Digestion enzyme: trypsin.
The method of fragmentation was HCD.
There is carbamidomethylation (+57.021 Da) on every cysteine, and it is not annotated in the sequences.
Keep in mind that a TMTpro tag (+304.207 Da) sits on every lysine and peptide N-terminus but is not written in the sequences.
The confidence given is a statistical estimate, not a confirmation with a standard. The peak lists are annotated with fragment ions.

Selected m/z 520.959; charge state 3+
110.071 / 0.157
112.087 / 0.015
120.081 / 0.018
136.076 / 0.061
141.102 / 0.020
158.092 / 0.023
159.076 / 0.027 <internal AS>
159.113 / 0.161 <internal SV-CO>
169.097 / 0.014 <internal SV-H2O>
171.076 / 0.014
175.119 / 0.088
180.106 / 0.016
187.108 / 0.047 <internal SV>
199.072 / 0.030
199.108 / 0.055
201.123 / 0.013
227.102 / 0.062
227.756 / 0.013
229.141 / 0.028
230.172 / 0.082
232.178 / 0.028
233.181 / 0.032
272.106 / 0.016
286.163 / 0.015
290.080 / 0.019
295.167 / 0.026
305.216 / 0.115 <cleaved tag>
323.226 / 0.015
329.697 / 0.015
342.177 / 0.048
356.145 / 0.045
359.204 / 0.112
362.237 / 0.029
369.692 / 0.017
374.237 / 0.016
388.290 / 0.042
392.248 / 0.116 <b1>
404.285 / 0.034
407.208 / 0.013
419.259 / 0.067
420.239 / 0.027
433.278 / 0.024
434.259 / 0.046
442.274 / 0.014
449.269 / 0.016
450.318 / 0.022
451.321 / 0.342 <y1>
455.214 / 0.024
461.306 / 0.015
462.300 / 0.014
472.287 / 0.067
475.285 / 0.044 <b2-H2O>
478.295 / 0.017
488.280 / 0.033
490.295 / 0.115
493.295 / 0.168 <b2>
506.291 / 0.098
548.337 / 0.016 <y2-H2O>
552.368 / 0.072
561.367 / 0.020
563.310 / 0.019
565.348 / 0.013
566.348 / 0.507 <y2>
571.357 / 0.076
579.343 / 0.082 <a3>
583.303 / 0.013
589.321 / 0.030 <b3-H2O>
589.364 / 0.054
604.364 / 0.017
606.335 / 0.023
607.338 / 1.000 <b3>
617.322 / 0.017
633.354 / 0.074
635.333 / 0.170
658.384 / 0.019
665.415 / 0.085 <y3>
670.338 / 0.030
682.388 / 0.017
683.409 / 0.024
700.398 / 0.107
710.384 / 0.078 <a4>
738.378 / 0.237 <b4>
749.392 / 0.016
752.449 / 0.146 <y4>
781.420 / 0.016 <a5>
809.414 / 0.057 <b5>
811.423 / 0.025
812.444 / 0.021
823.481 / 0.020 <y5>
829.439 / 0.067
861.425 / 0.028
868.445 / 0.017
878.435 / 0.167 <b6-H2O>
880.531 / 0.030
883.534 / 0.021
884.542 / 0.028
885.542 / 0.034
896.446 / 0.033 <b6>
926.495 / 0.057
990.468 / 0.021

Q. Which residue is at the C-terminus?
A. Residue: lysine (K).

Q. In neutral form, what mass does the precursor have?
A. It is 1559.855 Da, since (m/z − 1.00728) × 3 gives that value.

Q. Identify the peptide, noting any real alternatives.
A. STNMASVDK
Reliability: confident, 99%

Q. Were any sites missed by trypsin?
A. None were missed.